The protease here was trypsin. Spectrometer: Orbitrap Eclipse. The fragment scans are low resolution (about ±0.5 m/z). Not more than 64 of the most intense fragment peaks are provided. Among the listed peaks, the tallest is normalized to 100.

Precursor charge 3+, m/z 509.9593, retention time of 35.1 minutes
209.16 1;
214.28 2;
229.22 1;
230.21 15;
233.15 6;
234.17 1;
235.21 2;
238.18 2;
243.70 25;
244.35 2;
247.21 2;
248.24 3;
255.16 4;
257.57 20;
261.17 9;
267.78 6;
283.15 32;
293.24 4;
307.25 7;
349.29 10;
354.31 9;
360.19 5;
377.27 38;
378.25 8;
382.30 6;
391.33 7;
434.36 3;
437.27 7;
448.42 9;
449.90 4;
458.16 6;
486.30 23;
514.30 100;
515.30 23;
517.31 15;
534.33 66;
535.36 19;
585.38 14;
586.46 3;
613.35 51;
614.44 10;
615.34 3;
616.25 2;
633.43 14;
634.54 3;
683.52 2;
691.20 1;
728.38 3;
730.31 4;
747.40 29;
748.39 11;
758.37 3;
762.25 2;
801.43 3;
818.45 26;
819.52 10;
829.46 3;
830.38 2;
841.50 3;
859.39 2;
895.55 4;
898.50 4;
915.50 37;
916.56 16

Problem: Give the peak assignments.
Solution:
  437.27 y3 +YVR
  534.33 y4 +P
  267.78 y4++
  633.43 y5 +V
  747.40 y6 +N
  818.45 y7 +A
  915.50 y8 +P
  458.16 y8++
  377.27 b1 +[TMT6plex]-F
  514.30 b2 +H
  257.57 b2++
  613.35 b3 +V
  307.25 b3++
  391.33 b5++ +PA
  895.55 b6 +N
  448.42 b6++
  517.31 y4-NH3
  801.43 y7-NH3
  898.50 y8-NH3
  349.29 a1
  486.30 a2
  585.38 a3
  378.25 b1 isotope
  515.30 b2 isotope
  535.36 y4 isotope
  614.44 b3 isotope
  634.54 y5 isotope
  748.39 y6 isotope
  819.52 y7 isotope
  916.56 y8 isotope

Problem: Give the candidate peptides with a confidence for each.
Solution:
- [TMT6plex]-FHVPANVPYVR [99%]

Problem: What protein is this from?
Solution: Angiotensin-converting enzyme (Ace, P09470), residues 1122 to 1132.

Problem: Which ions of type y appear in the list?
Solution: y3, y4, y5, y6, y7 and y8.